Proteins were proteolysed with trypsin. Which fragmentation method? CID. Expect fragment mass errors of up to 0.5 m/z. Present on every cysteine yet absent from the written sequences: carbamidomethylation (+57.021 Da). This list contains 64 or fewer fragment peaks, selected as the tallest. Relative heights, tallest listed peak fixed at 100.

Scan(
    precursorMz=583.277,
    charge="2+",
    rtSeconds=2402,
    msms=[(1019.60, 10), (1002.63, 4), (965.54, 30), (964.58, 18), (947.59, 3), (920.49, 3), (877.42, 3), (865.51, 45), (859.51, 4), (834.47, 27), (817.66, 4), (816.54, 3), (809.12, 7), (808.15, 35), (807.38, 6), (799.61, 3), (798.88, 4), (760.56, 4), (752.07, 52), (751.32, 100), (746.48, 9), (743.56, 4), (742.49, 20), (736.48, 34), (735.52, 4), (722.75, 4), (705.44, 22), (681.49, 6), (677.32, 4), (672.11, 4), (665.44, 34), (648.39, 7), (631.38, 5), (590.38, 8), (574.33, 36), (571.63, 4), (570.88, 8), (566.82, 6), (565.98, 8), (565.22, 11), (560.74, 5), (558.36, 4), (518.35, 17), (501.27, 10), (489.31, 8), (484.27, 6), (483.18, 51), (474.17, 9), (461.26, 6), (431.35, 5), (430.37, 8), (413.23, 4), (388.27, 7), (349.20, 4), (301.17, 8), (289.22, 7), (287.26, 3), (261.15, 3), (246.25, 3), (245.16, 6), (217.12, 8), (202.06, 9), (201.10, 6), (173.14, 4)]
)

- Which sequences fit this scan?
    SLMEDTTVNR	0.99

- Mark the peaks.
  a2 173.14, b2 201.10, y2 289.22, y3 388.27, b4 461.26, y8(2+) 483.18, y4 489.31, b5-H2O 558.36, precursor-H2O(2+) 574.33, y5 590.38, b6 677.32, y6 705.44, y7-H2O 816.54, y7 834.47, b8-H2O 859.51, b8 877.42, y8 965.54

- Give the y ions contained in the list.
  y2, y3, y4, y5, y6, y7 and y8.